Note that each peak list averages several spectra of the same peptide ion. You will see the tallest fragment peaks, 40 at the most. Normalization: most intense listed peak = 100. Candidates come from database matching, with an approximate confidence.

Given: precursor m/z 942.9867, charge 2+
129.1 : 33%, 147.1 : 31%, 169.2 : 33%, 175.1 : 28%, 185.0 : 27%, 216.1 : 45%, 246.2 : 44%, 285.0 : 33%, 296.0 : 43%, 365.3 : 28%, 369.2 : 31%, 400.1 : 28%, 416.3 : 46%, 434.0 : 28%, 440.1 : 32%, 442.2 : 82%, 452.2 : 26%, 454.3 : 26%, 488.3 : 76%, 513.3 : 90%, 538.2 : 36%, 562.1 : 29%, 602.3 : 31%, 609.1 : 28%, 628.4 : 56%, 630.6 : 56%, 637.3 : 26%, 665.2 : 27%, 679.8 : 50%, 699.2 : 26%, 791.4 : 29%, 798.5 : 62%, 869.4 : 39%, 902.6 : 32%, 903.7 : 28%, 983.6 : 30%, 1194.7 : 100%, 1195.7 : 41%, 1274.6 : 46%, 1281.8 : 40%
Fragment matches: 147.1 y1 +K, 246.2 y2 +V, 442.2 y4 +PV, 513.3 y5 +A, 628.4 y6 +D, 798.5 y8 +GI, 869.4 y9 +A, 983.6 y10 +N, 1194.7 y12 +PN, 1281.8 y13 +S, 416.3 b4, 902.6 b9, 129.1 y1-H2O, 169.2 b2-H2O, 1195.7 y12 isotope
Leading candidate: VSQTTSSPNNAGIDAPVVK (99%)
Modifications: none; Molecular formula: C79H133N23O30; Share of listed intensity explained: 47%; Backbone bonds with an ion: 11 of 18

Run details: Taxon: Zea mays. Method used for fragmentation: HCD. Fragment m/z values are accurate only to about 0.5.